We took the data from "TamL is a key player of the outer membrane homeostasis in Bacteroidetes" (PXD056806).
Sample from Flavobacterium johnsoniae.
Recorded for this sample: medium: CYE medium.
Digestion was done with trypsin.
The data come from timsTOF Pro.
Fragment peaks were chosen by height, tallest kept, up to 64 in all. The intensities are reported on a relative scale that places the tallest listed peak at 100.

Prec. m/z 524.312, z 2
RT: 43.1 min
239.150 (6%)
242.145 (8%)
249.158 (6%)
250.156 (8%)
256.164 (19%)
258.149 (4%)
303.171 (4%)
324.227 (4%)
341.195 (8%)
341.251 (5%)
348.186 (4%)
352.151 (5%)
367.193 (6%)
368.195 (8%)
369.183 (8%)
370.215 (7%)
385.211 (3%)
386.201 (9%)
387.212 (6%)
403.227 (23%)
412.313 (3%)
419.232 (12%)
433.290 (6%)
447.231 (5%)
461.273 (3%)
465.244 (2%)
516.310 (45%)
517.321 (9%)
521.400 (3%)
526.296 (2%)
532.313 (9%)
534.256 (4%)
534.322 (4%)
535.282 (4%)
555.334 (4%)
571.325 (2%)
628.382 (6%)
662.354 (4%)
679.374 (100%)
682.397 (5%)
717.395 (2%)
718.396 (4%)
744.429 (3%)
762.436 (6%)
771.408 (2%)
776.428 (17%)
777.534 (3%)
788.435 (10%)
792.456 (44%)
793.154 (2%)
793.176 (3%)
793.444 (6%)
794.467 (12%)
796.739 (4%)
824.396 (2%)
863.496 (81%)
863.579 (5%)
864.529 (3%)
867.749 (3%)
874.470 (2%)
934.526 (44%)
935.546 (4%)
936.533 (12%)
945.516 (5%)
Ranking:
  LAALYIQQK (confidence 99%)
Elemental formula: C49H82N12O13; Intensity explained: 57%; Cleavages seen: 6 of 8; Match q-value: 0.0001; From protein: Pyruvate dehydrogenase E1 component subunit alpha (pdhA, A0A1M5GET3); Taxon: Flavobacterium johnsoniae; Observed mass: 1046.609 Da; Order not shown by the fragments: Q7-K9
Explained peaks:
m/z 256.164: b3
m/z 386.201: y3-NH3
m/z 403.227: y3
m/z 461.273: int. ALYI
m/z 516.310: y4
m/z 532.313: b5
m/z 679.374: y5
m/z 792.456: y6
m/z 863.496: y7
m/z 934.526: y8